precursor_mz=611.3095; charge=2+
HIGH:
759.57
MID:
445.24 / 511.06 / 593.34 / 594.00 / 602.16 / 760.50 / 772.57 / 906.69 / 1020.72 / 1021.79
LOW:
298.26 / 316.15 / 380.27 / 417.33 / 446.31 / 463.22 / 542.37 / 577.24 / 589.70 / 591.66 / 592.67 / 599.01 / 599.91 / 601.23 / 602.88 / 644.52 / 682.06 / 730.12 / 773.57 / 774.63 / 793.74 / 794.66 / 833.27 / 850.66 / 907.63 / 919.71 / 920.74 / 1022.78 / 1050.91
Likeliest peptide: ESVFPSEVTAR [0.90]
Chemical formula: C53H84N14O19 | Theoretical neutral mass: 1220.6037 Da | Mass error: +0.6 ppm | Intensity explained: 51% | Cleavages seen: 3 of 10 | Precursor neutral mass: 1220.604 Da
Annotation: y7 at 759.57, y7+i at 760.50, precursor-18(2+) at 602.16, y8 at 906.69, b4-18 at 445.24, y8+i at 907.63, y4 at 446.31, y7(2+) at 380.27, b4 at 463.22, b3 at 316.15, b3-18 at 298.26, b5-18 at 542.37

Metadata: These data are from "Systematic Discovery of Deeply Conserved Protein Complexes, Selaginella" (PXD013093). Sample organism: Selaginella moellendorffii. Sample conditions: run type: fraction series; material: green tissue; extract: native protein extract, size exclusion chromatography; fraction: SEC fraction 40. Digestion was done with trypsin. Instrument used: Orbitrap Fusion Lumos. Fragment m/z values are accurate only to about 0.5.